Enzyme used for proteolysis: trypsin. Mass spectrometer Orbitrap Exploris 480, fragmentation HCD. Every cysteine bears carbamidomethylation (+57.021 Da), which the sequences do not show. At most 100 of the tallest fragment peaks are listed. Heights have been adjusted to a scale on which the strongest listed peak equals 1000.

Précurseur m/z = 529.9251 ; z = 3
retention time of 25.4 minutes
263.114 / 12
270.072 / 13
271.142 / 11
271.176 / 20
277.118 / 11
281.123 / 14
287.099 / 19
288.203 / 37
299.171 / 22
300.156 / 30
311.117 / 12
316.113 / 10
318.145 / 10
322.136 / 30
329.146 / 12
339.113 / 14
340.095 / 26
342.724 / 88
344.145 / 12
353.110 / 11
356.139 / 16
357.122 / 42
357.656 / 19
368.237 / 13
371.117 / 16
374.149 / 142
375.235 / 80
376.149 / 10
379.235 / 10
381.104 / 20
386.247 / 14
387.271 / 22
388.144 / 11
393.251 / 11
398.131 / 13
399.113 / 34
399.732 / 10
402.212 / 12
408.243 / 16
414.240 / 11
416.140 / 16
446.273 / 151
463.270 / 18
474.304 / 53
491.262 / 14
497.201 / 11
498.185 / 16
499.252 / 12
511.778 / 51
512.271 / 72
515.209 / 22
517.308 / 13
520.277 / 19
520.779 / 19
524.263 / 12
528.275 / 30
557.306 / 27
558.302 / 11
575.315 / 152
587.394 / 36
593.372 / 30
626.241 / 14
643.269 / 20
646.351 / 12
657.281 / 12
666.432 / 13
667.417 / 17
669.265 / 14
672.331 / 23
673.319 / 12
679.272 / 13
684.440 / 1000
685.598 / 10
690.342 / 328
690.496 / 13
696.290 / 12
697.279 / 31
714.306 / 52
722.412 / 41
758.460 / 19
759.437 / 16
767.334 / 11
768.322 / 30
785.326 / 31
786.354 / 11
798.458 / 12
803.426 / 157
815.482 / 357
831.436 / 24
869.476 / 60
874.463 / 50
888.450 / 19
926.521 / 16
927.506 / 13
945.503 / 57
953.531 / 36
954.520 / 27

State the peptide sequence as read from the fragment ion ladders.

Precursor: m/z 529.9251; charge: 3+; neutral mass: 1586.753 Da.

Reading from the C-terminal end, the y series starts at water plus a proton (19.018):
y2 288.203: +269.185 = a gap, perhaps L/I + R
y3 375.235: +87.032 = S
y4 446.273: +71.038 = A
y5 575.315: +129.042 = E
y6 690.342: +115.027 = D
y7 803.426: +113.084 = L/I
y8 874.463: +71.037 = A
y9 945.503: +71.040 = A
What remains between the final y ion and the whole peptide (MH+)? 642.26 = a gap, left open

b-ion series, N-terminus onward, starting at 1.007 (a proton):
b(n) 287.099: +286.092 = a gap, left open
b(n) 416.140: +129.041 = E
b(n) 515.209: +99.069 = V
b(n) 643.269: +128.060 = Q
b(n) 714.306: +71.037 = A

Sequence with mass gaps: [gap 286.092]EVQAALDEAS[gap 269.185]. Any L could be I.

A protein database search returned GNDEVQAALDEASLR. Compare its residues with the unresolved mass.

Gap 286.092 -> GND (286.091)
Gap 269.185 -> LR (269.185)
Whole peptide: calculated 1586.754 Da, measured 1586.753.

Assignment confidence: 99%
Peaks accounted for: 690.342 y6+; 803.426 y7+; 575.315 y5+; 446.273 y4+; 375.235 y3+; 945.503 y9+; 714.306 b7+; 874.463 y8+; 288.203 y2+; 399.113 b4-NH3+; 697.279 b7-NH3+; 300.156 ALD internal; 528.275 y10-H2O++; 768.322 b8-NH3+; 557.306 y5-H2O+; 672.331 y6-H2O+; 515.209 b5+; 299.171 VQA internal; 271.176 y2-NH3+; 643.269 b6+; 287.099 b3+; 416.140 b4+; 498.185 b5-NH3+; 626.241 b6-NH3+; 270.072 b3-NH3+; 398.131 b4-H2O+; 344.145 DEV internal; 402.212 y7++; 673.319 y6-NH3+; 696.290 b7-H2O+; 271.142 QAA internal; 767.334 b8-H2O+; 388.144 a4+; 497.201 b5-H2O+; 316.113 DEA internal
Likely also present: NQMPLSVLR (2+, m/z 529.30): 374.149 b3+; 387.271 y3+; 474.304 y4+; 684.440 y6+; 815.482 y7+